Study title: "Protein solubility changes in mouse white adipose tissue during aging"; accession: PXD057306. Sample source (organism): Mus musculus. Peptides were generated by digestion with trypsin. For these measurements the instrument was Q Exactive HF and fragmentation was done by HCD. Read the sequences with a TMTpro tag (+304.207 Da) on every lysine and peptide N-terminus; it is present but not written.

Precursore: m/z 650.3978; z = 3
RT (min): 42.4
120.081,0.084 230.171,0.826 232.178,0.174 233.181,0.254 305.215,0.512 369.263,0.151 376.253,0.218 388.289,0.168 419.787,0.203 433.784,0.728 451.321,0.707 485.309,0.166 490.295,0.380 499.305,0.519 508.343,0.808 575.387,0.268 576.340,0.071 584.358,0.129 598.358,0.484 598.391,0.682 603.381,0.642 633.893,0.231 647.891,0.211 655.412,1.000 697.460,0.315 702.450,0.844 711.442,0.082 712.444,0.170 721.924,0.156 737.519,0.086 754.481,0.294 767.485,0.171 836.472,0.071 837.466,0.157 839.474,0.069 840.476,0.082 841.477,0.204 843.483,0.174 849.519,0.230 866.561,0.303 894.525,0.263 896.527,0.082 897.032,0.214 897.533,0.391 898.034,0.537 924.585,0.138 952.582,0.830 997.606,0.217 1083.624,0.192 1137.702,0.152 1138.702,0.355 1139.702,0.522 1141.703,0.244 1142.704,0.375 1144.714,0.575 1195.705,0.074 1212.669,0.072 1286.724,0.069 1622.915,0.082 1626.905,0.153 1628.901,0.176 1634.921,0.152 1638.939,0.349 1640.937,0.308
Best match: KEMPTVFGK (prob. 0.99)
PTMs: only the fixed ones | Molecular formula: C71[13C]21H152N14[15N]6O22S | Monoisotopic mass: 1948.1637 Da | Explained intensity: 39% | Backbone bonds with an ion: 7 of 8 | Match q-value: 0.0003 | Source protein: EH domain-containing protein 2 (Ehd2, Q8BH64) | Observed mass: 1948.172 Da | Residues the ladder does not order: P4-T5
Annotation:
- imm. F, 120.081
- tag ion, 305.215
- b1^2, 369.263
- b2^2, 433.784
- y1, 451.321
- b3-H2O^2, 490.295
- b3^2, 499.305
- y2, 508.343
- b5^2, 598.358
- b6^2, 647.891
- y3, 655.412
- b1, 737.519
- y4, 754.481
- b2, 866.561
- y6, 952.582
- b3, 997.606
- y7, 1083.624
- b5, 1195.705
- y8, 1212.669